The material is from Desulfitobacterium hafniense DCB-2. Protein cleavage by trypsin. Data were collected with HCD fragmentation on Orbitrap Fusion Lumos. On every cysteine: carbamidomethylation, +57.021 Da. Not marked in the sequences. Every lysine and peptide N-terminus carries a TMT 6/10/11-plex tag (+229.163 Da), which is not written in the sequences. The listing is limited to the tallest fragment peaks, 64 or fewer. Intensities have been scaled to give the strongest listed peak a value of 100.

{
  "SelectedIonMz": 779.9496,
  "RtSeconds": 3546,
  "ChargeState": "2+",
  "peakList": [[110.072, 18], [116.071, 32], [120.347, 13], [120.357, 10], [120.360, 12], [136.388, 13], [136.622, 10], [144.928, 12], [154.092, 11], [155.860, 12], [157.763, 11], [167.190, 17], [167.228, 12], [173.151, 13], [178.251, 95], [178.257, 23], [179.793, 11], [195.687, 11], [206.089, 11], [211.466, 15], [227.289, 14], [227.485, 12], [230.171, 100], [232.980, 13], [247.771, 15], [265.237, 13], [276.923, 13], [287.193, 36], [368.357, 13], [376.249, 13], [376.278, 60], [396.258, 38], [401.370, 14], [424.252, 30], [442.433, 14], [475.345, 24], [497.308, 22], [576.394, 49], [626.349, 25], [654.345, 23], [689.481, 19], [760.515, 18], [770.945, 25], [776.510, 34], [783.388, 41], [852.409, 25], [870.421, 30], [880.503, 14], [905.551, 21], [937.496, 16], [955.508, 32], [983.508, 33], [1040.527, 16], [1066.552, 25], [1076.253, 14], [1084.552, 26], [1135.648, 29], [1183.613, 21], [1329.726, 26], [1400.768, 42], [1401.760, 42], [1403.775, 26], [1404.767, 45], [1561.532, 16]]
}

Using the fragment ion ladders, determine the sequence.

The precursor m/z of 779.9496 at charge 2+ translates to a neutral mass of 1557.885 Da.

y ions: C-terminus first, starting mass water plus a proton (19.018):
y1 376.278: +357.260 = K(+229.16)
y2 475.345: +99.067 = V
y3 576.394: +101.049 = T
y4 689.481: +113.087 = L/I
y5 776.510: +87.029 = S
y6 905.551: +129.041 = E
y8 1135.648: +230.097 = tentatively E + T, or M + V, order unknown
The whole peptide (MH+) lies 423.24 above the last y ion, matching tentatively G + H, after taking off the terminal +229.16, order unknown

The b series is read from the N-terminus and starts from a proton (1.007):
b1 287.193: +286.186 = G with the terminal +229.16
b2 424.252: +137.059 = H
b4 654.345: +230.093 = tentatively E + T, or M + V, order unknown
b5 783.388: +129.043 = E
b6 870.421: +87.033 = S
b7 983.508: +113.087 = L/I
b8 1084.552: +101.044 = T
b9 1183.613: +99.061 = V
End of the b ladder to MH+ - H2O: 357.27 = K(+229.16)

Putting the steps together: GH<230.093>ESLTVK. This is not a full sequence. Any L could be I.

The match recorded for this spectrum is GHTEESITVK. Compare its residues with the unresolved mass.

230.093 Da is TE, whose residues add up to 230.090.
Calculated mass 1557.877 Da; observed 1557.885 Da.

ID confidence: 99%
Explained peaks: 110.072 [immonium H], 230.171 [tag ion], 287.193 [b1], 376.278 [y1], 396.258 [a2], 424.252 [b2], 475.345 [y2], 497.308 [a3], 576.394 [y3], 626.349 [a4], 654.345 [b4], 689.481 [y4], 770.945 [prec-H2O 2+], 776.510 [y5], 783.388 [b5], 852.409 [b6-H2O], 870.421 [b6], 905.551 [y6], 955.508 [a7], 983.508 [b7], 1066.552 [b8-H2O], 1084.552 [b8], 1135.648 [y8], 1183.613 [b9]